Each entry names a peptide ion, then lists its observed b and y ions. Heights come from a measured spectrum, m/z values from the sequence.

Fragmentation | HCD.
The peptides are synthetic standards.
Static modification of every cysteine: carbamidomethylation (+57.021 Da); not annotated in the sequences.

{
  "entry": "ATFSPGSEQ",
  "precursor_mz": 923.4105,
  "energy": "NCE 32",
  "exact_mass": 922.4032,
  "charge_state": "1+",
  "peaks": [[517.225, 100, "y(5)"], [604.257, 15, "y(6)"], [147.076, 8, "y(1)"], [407.193, 5, "b(4)"], [173.092, 4, "b(2)"], [276.119, 3, "y(2)"], [363.151, 3, "y(3)"], [420.173, 3, "y(4)"], [561.267, 1, "b(6)"], [648.299, 1, "b(7)"], [777.341, 1, "b(8)"]]
}

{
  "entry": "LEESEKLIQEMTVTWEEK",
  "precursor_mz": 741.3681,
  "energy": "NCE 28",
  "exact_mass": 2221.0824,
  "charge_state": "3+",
  "peaks": [[990.485, 100, "y(16)++"], [892.441, 61, "y(7)"], [692.325, 52, "y(5)"], [243.134, 46, "b(2)"], [791.393, 33, "y(6)"], [1023.482, 23, "y(8)"], [1152.524, 23, "y(9)"], [600.311, 22, "b(10)++"], [925.964, 21, "y(15)++"], [1055.006, 21, "y(17)++"], [829.430, 19, "b(7)"], [942.514, 15, "b(8)"], [147.113, 13, "y(1)"], [591.277, 12, "y(4)"], [1199.615, 12, "b(10)"], [716.346, 11, "b(6)"], [1070.573, 11, "b(9)"], [276.155, 10, "y(2)"], [372.177, 10, "b(3)"], [1280.583, 9, "y(10)"], [882.448, 8, "y(14)++"], [405.198, 7, "y(3)"], [535.790, 4, "b(9)++"], [459.209, 3, "b(4)"], [640.795, 3, "y(10)++"], [817.927, 3, "y(13)++"], [909.453, 3, "b(15)++"], [1393.667, 3, "y(11)"]]
}

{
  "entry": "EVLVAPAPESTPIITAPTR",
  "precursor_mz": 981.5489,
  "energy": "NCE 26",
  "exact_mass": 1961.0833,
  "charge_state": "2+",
  "peaks": [[1450.790, 100, "y(14)"], [725.899, 68, "y(14)++"], [761.417, 45, "y(15)++"], [512.308, 43, "b(5)"], [1282.700, 41, "y(12)"], [441.271, 37, "b(4)"], [342.202, 34, "b(3)"], [641.854, 27, "y(12)++"], [1521.827, 21, "y(15)"], [868.525, 13, "y(8)"], [229.118, 11, "b(2)"], [373.219, 10, "y(3)"], [545.304, 10, "y(5)"], [680.398, 8, "b(7)"], [444.257, 7, "y(4)"], [810.951, 7, "y(16)++"], [1353.737, 5, "y(13)"], [658.388, 4, "y(6)"], [867.493, 4, "y(17)++"], [969.573, 4, "y(9)"], [1056.605, 4, "y(10)"], [609.361, 3, "b(6)"], [677.372, 3, "y(13)++"], [1094.573, 2, "b(11)"], [175.119, 1, "y(1)"], [906.493, 1, "b(9)"]]
}

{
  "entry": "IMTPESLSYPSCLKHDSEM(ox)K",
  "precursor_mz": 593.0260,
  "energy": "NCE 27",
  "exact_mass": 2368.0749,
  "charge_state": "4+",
  "peaks": [[674.305, 100, "y(11)++"], [675.308, 63, "y(17)+++"], [708.991, 30, "y(18)+++"], [799.353, 30, "y(13)++"], [449.873, 24, "y(11)+++"], [755.837, 16, "y(12)++"], [245.132, 13, "b(2)"], [659.307, 9, "b(6)"], [899.411, 8, "y(15)++"], [346.180, 6, "b(3)"], [504.227, 6, "y(12)+++"], [625.779, 5, "y(10)++"], [762.309, 4, "y(6)"], [772.391, 4, "b(7)"], [855.895, 4, "y(14)++"], [294.148, 3, "y(2)"], [510.223, 3, "y(4)"], [859.423, 3, "b(8)"], [963.932, 3, "y(16)++"], [533.238, 2, "y(13)+++"], [572.275, 2, "b(5)"], [582.263, 2, "y(9)++"], [625.250, 2, "y(5)"], [1012.459, 2, "y(17)++"], [147.113, 1, "y(1)"], [890.404, 1, "y(7)"], [1003.488, 1, "y(8)"]]
}

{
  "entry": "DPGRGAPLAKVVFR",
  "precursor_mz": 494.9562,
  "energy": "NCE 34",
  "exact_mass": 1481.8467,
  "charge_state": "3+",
  "peaks": [[520.324, 100, "y(4)"], [421.256, 60, "y(3)"], [326.164, 51, "b(7)++"], [648.419, 33, "y(5)"], [324.713, 26, "y(5)++"], [719.456, 26, "y(6)"], [554.268, 21, "b(6)"], [175.119, 19, "y(1)"], [835.442, 14, "b(9)"], [277.638, 12, "b(6)++"], [322.187, 12, "y(2)"], [360.232, 12, "y(6)++"], [465.300, 12, "y(8)++"], [764.405, 9, "b(8)"], [382.706, 7, "b(8)++"], [418.225, 5, "b(9)++"], [531.806, 5, "b(11)++"], [832.540, 5, "y(7)"], [213.087, 2, "b(2)"], [529.329, 2, "y(10)++"], [635.891, 2, "y(12)++"]]
}

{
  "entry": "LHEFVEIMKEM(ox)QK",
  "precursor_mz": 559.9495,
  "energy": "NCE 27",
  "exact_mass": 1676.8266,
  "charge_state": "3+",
  "peaks": [[714.349, 100, "y(11)++"], [251.150, 61, "b(2)"], [755.372, 22, "b(6)"], [649.828, 17, "y(10)++"], [380.193, 13, "b(3)"], [462.238, 13, "y(7)++"], [527.261, 13, "b(4)"], [679.344, 13, "y(5)"], [810.385, 13, "y(6)"], [868.456, 13, "b(7)"], [147.113, 9, "y(1)"], [405.696, 9, "y(6)++"], [551.249, 9, "y(4)"], [576.294, 9, "y(9)++"], [626.330, 9, "b(5)"], [782.879, 9, "y(12)++"], [923.469, 4, "y(7)"]]
}

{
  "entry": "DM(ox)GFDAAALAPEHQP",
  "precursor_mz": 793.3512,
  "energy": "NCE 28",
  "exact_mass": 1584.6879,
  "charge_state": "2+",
  "peaks": [[607.283, 100, "y(5)"], [678.321, 61, "y(6)"], [862.442, 34, "y(8)"], [263.070, 29, "b(2)"], [320.091, 27, "b(3)"], [933.479, 25, "y(9)"], [791.405, 24, "y(7)"], [795.298, 21, "b(8)"], [1119.543, 19, "y(11)"], [381.188, 18, "y(3)"], [1004.516, 18, "y(10)"], [724.261, 17, "b(7)"], [467.159, 15, "b(4)"], [908.382, 15, "b(9)"], [582.186, 14, "b(5)"], [653.224, 14, "b(6)"], [979.419, 12, "b(10)"], [1323.633, 11, "y(13)"], [510.231, 4, "y(4)"], [116.071, 3, "y(1)"], [244.129, 3, "y(2)"], [1266.611, 3, "y(12)"], [735.820, 2, "b(14)++"]]
}

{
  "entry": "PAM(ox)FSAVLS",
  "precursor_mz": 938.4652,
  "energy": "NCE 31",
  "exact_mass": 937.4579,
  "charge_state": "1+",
  "peaks": [[316.133, 100, "b(3)"], [621.270, 72, "b(6)"], [720.339, 52, "b(7)"], [463.201, 43, "b(4)"], [550.233, 32, "b(5)"], [833.423, 17, "b(8)"], [169.097, 10, "b(2)"]]
}